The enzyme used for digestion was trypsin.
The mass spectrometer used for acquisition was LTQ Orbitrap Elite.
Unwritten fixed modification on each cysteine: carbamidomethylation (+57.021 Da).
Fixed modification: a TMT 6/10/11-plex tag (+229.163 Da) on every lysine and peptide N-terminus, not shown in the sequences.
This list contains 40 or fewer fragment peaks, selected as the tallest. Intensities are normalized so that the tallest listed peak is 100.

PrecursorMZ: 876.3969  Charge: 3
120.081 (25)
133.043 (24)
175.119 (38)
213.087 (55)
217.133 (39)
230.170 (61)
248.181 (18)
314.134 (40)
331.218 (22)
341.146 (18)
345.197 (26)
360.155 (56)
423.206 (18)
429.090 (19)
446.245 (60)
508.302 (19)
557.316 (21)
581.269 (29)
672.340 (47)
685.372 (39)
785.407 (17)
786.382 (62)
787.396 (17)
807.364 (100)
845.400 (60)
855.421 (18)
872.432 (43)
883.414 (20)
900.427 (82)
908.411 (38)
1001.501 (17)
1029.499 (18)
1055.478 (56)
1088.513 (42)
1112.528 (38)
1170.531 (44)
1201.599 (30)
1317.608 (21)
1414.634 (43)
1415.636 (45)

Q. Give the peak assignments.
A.
ion	m/z
y1 +R	175.119
y4 +NYE	581.269
y6 +PE	807.364
y7 +T	908.411
y8 +F	1055.478
y11 +PFD	1414.634
b1 +D	345.197
b2 +T	446.245
b4 +PE	672.340
b5 +N	786.382
b6 +N	900.427
a6	872.432
PD internal	213.087
PDT internal	314.134
PEN internal	341.146
PFD internal	360.155
immonium F	120.081
cleaved tag	230.170
y11 isotope	1415.636

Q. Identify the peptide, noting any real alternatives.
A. DTPENNPDTPFDFTPENYER - 0.99

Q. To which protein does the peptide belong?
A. NADH dehydrogenase [ubiquinone] flavoprotein 2, mitochondrial (Ndufv2, P19234), residues 42 to 61.

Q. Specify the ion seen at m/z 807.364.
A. The peak at m/z 807.364 is the ion y6, which here means the last 6 residues (PENYER), charge 1+.